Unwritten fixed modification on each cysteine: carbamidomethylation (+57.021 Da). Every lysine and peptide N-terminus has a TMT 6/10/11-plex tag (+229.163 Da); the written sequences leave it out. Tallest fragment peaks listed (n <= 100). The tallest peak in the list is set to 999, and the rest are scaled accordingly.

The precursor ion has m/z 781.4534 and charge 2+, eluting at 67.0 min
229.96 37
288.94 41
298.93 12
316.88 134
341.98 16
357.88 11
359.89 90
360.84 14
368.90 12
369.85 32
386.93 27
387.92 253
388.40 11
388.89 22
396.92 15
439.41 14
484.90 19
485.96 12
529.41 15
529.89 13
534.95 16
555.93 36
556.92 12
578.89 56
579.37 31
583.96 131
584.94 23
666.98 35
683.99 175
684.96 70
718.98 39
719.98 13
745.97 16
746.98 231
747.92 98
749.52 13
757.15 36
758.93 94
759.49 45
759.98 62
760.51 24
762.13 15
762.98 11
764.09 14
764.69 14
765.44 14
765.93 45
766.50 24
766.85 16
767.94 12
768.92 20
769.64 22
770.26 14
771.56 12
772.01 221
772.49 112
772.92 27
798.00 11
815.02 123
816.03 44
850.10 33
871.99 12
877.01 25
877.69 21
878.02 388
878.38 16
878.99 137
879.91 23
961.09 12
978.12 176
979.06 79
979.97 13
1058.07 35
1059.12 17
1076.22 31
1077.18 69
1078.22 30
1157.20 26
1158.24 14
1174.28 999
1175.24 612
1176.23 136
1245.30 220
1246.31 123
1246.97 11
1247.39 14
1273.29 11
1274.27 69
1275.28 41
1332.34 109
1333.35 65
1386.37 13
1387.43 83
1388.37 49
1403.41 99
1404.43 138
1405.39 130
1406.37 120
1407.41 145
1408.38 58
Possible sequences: {"SAPVYMPTVVLR": 0.99}
PTMs: only the fixed ones; Elemental formula: C69[13C]4H121N16[15N]O18S; Mass error: +1.4 ppm; Intensity explained: 58%; Backbone bonds with an ion: 10 of 11; Measured neutral mass: 1560.892 Da
Peaks accounted for: 1174.28 = y10; 878.02 = b6; 387.92 = b2; 746.98 = b5; 772.01 = p-H2O++; 1245.30 = y11; 978.12 = y8; 683.99 = y6; 316.88 = b1; 583.96 = b4; 815.02 = y7; 1246.31 = y11 isotope; 747.92 = b5 isotope; 359.89 = a2; 1387.43 = b11; 979.06 = y8 isotope; 684.96 = y6 isotope; 1077.18 = y9; 1274.27 = b10; 1388.37 = b11 isotope; 816.03 = y7 isotope; 1275.28 = b10 isotope; 288.94 = a1; 718.98 = a5; 555.93 = a4; 666.98 = y6-NH3; 1058.07 = b8-H2O; 850.10 = a6; 1076.22 = b8; 1078.22 = y9 isotope; 386.93 = y3; 584.94 = b4 isotope; 1059.12 = b8-H2O isotope

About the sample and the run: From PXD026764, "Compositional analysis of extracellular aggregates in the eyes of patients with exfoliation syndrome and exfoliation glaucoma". Organism(s): Homo sapiens. The protein sample was treated with trypsin for digestion. How were the spectra acquired? On Orbitrap Fusion, using CID. Fragment tolerance: 0.5 m/z.